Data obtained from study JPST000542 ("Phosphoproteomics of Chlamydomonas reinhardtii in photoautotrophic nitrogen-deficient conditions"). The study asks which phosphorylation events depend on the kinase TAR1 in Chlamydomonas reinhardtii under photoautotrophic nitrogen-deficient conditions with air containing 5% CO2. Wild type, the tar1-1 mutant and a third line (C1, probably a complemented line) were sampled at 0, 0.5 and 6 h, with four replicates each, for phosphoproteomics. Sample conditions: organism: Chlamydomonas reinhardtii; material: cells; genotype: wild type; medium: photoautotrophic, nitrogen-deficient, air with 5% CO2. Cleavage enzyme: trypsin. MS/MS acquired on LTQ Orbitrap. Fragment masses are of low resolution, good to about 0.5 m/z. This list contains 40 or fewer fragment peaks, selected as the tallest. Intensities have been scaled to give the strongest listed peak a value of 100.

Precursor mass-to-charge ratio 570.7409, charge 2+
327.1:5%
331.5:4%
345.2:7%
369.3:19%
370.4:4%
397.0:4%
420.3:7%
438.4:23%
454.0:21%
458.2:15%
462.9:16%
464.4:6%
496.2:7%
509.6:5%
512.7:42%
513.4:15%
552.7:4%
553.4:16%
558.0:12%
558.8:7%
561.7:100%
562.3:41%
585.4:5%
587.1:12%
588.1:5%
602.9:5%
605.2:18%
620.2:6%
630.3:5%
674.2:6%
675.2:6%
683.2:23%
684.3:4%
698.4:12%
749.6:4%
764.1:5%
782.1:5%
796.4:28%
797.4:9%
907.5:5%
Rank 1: DTQLM(ox)S(ph)PPR, probability 99%
Mods: oxidation on M5 and phosphorylation on S6
Theoretical neutral mass: 1139.4682 Da
Mass error: -0.9 ppm
Matched intensity: 58%
Cleavages seen: 6 of 8
Measured neutral mass: 1139.467 Da
Assigned peaks: 369.3 y3, 683.2 y5, 796.4 y6, 462.9 y7^2+, 513.4 y8^2+, 345.2 b3, 458.2 b4, 605.2 b5, 438.4 y4-H3PO4, 585.4 y5-H3PO4, 698.4 y6-H3PO4, 907.5 y7-NH3, 327.1 b3-H2O, 674.2 b6-H3PO4, 561.7 p-H2O^2+, 370.4 y3 M+1, 684.3 y5 M+1, 797.4 y6 M+1